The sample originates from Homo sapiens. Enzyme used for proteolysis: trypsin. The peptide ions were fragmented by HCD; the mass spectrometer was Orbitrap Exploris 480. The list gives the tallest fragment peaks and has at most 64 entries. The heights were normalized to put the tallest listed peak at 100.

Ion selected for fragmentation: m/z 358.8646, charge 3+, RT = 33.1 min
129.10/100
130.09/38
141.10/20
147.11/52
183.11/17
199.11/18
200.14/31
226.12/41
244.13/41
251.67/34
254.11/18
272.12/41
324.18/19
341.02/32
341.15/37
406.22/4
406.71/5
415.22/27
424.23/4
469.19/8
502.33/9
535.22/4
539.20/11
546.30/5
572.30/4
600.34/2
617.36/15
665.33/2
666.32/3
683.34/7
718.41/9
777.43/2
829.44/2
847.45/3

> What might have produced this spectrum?
NLETDNKIK (confidence 0.99)

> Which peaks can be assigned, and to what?
y1	147.11
y4	502.33
y4^2	251.67
y5	617.36
y6	718.41
y7	847.45
y7^2	424.23
y1-H2O	129.10
y1-NH3	130.09
y5-NH3	600.34
y7-H2O	829.44
y7-H2O^2	415.22
a2	200.14

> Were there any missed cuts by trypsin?
n = 1; after K7.